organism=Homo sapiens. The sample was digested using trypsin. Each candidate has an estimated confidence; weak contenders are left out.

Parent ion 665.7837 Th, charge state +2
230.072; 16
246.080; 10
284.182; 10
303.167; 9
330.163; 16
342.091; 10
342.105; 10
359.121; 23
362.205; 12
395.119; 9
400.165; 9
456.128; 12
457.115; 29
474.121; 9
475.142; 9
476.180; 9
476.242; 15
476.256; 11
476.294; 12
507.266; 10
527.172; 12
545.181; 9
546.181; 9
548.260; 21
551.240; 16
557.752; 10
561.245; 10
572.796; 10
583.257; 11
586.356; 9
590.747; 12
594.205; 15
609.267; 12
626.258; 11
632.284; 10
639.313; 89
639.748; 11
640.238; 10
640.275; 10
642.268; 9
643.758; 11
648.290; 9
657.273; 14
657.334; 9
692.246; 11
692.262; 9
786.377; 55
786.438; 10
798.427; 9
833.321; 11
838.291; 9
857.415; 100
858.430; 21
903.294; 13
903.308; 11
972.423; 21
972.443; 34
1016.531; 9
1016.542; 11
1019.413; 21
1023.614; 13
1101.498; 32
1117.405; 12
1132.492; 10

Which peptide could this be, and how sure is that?
DNEDAFYNSQK - near certain, 99%

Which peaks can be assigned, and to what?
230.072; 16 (?)
246.080; 10 (?)
284.182; 10 (?)
303.167; 9 (?)
330.163; 16 (?)
342.091; 10 (b3-NH3)
342.105; 10 (?)
359.121; 23 (b3)
362.205; 12 (y3)
395.119; 9 (?)
400.165; 9 (?)
456.128; 12 (b4-H2O)
457.115; 29 (b4-NH3)
474.121; 9 (?)
475.142; 9 (?)
476.180; 9 (?)
476.242; 15 (y4)
476.256; 11 (?)
476.294; 12 (?)
507.266; 10 (?)
527.172; 12 (b5-H2O)
545.181; 9 (b5)
546.181; 9 (?)
548.260; 21 (?)
551.240; 16 (y9²⁺)
557.752; 10 (?)
561.245; 10 (?)
572.796; 10 (?)
583.257; 11 (?)
586.356; 9 (?)
590.747; 12 (?)
594.205; 15 (?)
609.267; 12 (?)
626.258; 11 (?)
632.284; 10 (?)
639.313; 89 (y5)
639.748; 11 (?)
640.238; 10 (?)
640.275; 10 (?)
642.268; 9 (?)
643.758; 11 (?)
648.290; 9 (?)
657.273; 14 (precursor-NH3²⁺)
657.334; 9 (?)
692.246; 11 (b6)
692.262; 9 (?)
786.377; 55 (y6)
786.438; 10 (?)
798.427; 9 (?)
833.321; 11 (?)
838.291; 9 (b7-NH3)
857.415; 100 (y7)
858.430; 21 (?)
903.294; 13 (?)
903.308; 11 (?)
972.423; 21 (?)
972.443; 34 (y8)
1016.531; 9 (?)
1016.542; 11 (?)
1019.413; 21 (?)
1023.614; 13 (?)
1101.498; 32 (y9)
1117.405; 12 (?)
1132.492; 10 (?)

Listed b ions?
b3, b5 and b6.

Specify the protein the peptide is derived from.
TBC1 domain family member 4 (TBC1D4, O60343), residues 191 to 201.

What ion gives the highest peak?
That's y7 at m/z 857.415, in other words the last 7 residues (AFYNSQK), charge 1+.